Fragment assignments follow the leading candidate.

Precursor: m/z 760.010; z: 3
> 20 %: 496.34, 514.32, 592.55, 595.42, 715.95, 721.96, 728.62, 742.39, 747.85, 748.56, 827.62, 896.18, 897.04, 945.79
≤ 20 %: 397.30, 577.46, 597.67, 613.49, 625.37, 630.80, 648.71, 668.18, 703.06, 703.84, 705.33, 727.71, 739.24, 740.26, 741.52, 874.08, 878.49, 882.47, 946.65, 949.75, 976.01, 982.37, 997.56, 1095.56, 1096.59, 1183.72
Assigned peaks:
y4 496.34
y9++ 592.55
b15+++ 595.42
b6 625.37
y15+++ 630.80
y10++ 648.71
y11++ 705.33
y18+++ 721.96
y13++ 827.62
y7 882.47
y14++ 896.18
y15++ 945.79
b9 982.37
y8 997.56
b10 1095.56
b10 13C 1096.59
y9 1183.72
Leading candidate: N[Deamidated]GSEVHDEIIWDEEKGYTR, very likely
Modifications: deamidation on N1; Bonds covered: 10 of 18; Protein's organism: Bacillus subtilis; Measured neutral mass: 2277.008 Da; Residues whose order the peaks leave open: G2-E4, D7-E8, E13-K15, G16-R19

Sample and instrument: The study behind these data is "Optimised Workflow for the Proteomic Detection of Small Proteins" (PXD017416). The origin of the sample is Bacillus subtilis subsp. subtilis str. 168. Conditions of this sample: strain: 168 trp+; material: cells (intracellular proteins); extract: Arg-C digest; method: LTQ Orbitrap Elite, CID. Note that fragmentation was by CID. Fragment masses are of low resolution, good to about 0.5 m/z.